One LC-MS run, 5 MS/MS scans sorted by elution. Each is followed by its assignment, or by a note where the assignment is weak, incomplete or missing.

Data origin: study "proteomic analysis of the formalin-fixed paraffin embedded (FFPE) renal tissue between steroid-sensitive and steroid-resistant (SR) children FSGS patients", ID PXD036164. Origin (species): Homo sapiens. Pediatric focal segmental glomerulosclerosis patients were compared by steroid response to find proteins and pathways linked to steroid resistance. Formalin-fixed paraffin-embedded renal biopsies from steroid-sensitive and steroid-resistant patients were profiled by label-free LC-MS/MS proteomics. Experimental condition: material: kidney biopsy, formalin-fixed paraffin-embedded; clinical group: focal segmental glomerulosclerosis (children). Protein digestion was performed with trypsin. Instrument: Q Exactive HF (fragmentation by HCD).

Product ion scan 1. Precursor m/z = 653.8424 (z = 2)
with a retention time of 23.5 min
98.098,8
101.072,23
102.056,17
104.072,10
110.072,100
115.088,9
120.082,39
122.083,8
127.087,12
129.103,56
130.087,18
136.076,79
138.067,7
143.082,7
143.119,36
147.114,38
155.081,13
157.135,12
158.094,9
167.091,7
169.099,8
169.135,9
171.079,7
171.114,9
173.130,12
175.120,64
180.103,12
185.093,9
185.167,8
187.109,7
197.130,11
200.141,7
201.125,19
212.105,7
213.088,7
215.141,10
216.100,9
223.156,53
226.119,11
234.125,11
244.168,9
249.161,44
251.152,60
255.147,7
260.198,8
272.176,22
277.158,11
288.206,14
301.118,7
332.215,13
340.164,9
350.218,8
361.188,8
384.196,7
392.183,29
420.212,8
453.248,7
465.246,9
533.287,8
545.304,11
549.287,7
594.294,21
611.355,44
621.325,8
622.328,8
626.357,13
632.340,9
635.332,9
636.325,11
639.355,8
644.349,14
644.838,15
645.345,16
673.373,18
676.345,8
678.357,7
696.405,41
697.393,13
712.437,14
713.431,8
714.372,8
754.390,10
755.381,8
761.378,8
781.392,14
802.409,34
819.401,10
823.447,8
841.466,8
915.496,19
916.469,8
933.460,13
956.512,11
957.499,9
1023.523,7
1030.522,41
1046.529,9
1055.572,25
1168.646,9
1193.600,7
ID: LYDIEQQQ(deam)IR
Confidence: low
Could also be: LYDIEQQ(deam)QIR (very low)
What each peak is (best match):
| m/z | ion |
|---|---|
| 101.072 | Q immonium |
| 102.056 | E immonium |
| 136.076 | Y immonium |
| 158.094 | y1-NH3+ |
| 175.120 | y1+ |
| 249.161 | a2+ |
| 277.158 | b2+ |
| 288.206 | y2+ |
| 392.183 | b3+ |
| 545.304 | y4+ |
| 644.838 | precursor-H2O++ |
| 645.345 | precursor-H2O++ isotope |
| 673.373 | y5+ |
| 802.409 | y6+ |
| 915.496 | y7+ |
| 1030.522 | y8+ |
| 1193.600 | y9+ |

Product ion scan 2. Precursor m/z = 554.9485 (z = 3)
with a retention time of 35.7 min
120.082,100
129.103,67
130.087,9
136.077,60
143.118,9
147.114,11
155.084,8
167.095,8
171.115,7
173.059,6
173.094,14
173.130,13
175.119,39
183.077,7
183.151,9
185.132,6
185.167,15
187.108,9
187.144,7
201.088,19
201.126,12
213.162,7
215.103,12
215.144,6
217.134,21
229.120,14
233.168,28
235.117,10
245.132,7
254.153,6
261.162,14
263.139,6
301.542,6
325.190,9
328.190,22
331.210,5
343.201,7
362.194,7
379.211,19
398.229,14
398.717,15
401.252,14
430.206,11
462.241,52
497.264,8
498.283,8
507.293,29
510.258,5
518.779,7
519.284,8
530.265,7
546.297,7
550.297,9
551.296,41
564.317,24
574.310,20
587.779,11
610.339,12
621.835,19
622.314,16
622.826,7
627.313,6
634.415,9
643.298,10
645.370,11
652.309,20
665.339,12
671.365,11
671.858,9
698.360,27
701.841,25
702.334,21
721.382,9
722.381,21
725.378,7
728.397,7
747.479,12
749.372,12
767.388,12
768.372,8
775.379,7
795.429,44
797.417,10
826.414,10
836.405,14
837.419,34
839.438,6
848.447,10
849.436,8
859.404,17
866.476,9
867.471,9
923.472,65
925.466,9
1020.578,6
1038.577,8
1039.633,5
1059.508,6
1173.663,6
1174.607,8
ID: LFVEDSIH(cam)DEFVR
Confidence: medium
What each peak is:
| m/z | ion |
|---|---|
| 120.082 | F immonium |
| 175.119 | y1+ |
| 233.168 | a2+ |
| 261.162 | b2+ |
| 430.206 | y6++ |
| 530.265 | y8++ |
| 550.297 | y4+ |
| 587.779 | y9++ |
| 643.298 | y10-H2O++ |
| 652.309 | y10++ |
| 701.841 | y11++ |
| 775.379 | y12++ |
| 859.404 | y6+ |
| 1059.508 | y8+ |

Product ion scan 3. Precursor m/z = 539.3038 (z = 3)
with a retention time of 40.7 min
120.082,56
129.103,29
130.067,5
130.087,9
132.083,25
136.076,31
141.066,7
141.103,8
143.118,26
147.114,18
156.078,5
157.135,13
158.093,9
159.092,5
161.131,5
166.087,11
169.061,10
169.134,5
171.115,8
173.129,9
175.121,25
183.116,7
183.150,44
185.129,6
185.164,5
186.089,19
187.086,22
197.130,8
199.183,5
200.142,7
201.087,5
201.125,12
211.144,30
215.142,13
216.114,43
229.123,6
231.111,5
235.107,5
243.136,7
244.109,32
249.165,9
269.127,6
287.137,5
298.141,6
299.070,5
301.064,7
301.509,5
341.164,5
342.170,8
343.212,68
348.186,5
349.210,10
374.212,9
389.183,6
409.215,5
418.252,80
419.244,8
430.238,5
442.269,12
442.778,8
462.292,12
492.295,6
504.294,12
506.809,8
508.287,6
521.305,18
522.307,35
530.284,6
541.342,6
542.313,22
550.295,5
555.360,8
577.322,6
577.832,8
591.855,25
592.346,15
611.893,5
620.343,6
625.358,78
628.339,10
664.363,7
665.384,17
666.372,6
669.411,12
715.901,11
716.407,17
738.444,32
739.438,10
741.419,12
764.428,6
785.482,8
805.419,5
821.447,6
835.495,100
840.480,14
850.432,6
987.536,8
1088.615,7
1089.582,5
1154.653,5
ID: ANTFVAELK(me)GLDPAR
Confidence: medium
Could also be: ANTFVAE(me)LKGLDPAR (very low)
What each peak is (best match):
| m/z | ion |
|---|---|
| 120.082 | F immonium |
| 158.093 | a2+ |
| 169.061 | b2-NH3+ |
| 175.121 | y1+ |
| 186.089 | b2+ |
| 269.127 | b3-H2O+ |
| 287.137 | b3+ |
| 343.212 | y3+ |
| 442.269 | y8++ |
| 542.313 | y10++ |
| 591.855 | y11++ |
| 628.339 | y6+ |
| 665.384 | y12++ |
| 715.901 | y13++ |
| 716.407 | y13++ isotope |
| 764.428 | y14-NH3++ |

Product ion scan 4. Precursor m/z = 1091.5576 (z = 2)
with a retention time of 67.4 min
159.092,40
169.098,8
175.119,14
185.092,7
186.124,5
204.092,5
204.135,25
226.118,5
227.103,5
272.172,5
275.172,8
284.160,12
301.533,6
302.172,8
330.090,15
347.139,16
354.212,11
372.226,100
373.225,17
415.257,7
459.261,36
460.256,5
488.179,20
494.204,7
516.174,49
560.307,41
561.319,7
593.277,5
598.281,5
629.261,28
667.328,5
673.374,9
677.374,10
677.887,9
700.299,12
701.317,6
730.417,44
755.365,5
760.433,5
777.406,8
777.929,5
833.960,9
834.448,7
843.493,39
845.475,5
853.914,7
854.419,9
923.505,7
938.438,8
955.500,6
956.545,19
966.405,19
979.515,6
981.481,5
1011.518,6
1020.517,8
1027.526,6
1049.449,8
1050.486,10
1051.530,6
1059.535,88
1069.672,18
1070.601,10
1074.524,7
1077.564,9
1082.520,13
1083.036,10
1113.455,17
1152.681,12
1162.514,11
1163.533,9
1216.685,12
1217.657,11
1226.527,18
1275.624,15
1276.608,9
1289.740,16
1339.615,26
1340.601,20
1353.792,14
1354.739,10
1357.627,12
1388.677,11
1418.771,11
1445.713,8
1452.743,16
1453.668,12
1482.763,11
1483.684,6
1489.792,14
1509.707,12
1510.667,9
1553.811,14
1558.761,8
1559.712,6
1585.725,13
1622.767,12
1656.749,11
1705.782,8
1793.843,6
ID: (fo)-DEGWLAEHM(ox)LILGITSPAGK
Confidence: fairly high
What each peak is:
| m/z | ion |
|---|---|
| 159.092 | W immonium |
| 169.098 | int PA |
| 185.092 | int SP |
| 186.124 | y2-H2O+ |
| 204.135 | y2+ |
| 226.118 | int PAG |
| 275.172 | y3+ |
| 284.160 | int ITS-H2O |
| 302.172 | int ITS |
| 330.090 | b3+ |
| 354.212 | y4-H2O+ |
| 372.226 | y4+ |
| 459.261 | y5+ |
| 488.179 | a4+ |
| 516.174 | b4+ |
| 560.307 | y6+ |
| 629.261 | b5+ |
| 677.374 | y13++ |
| 700.299 | b6+ |
| 730.417 | y8+ |
| 755.365 | b13++ |
| 777.406 | y15++ |
| 833.960 | y16++ |
| 843.493 | y9+ |
| 955.500 | y18++ |
| 966.405 | b8+ |
| 1011.518 | y19-NH3++ |
| 1069.672 | y11+ |
| 1082.520 | precursor-H2O++ |
| 1083.036 | precursor-NH3++ |
| 1162.514 | b10-CH4SO+ |
| 1216.685 | y12+ |
| 1226.527 | b10+ |
| 1339.615 | b11+ |
| 1445.713 | b13-CH4SO+ |
| 1509.707 | b13+ |
| 1553.811 | y15+ |
| 1622.767 | b14+ |

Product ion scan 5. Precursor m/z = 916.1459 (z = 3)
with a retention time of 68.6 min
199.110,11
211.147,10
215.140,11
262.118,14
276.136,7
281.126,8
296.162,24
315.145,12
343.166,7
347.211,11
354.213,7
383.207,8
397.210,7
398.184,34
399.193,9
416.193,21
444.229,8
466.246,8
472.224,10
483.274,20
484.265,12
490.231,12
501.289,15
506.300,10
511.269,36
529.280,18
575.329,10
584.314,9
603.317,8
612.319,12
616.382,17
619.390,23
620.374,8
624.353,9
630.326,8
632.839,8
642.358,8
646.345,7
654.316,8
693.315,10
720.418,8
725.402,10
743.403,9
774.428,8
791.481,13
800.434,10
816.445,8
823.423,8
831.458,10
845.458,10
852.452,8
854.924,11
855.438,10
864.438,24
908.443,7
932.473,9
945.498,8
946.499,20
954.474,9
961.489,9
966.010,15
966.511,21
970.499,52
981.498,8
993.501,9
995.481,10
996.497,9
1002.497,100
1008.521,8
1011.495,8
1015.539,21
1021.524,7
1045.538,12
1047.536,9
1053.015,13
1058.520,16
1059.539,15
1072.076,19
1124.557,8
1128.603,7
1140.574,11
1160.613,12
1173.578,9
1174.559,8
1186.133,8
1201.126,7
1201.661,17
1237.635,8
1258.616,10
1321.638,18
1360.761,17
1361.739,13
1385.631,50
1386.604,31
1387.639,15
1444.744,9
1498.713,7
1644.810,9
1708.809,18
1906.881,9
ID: AGWTIITPPTPIIPDDH(cam)PLWM(ox)SSK
Confidence: very low
What each peak is:
| m/z | ion |
|---|---|
| 296.162 | int TPP |
| 315.145 | b3+ |
| 397.210 | int TPPT |
| 398.184 | b4-H2O+ |
| 416.193 | b4+ |
| 506.300 | int PPTPI |
| 511.269 | b5-H2O+ |
| 529.280 | b5+ |
| 624.353 | b6-H2O+ |
| 642.358 | b6+ |
| 693.315 | y11++ |
| 725.402 | b7-H2O+ |
| 743.403 | b7+ |
| 800.434 | y7-CH4SO+ |
| 854.924 | y14++ |
| 864.438 | y7+ |
| 970.499 | y17-CH4SO++ |
| 981.498 | b18-H2O++ |
| 993.501 | y17-H2O++ |
| 1002.497 | y17++ |
| 1053.015 | y18++ |
| 1058.520 | y8+ |
| 1385.631 | y11+ |
| 1498.713 | y12+ |
| 1708.809 | y14+ |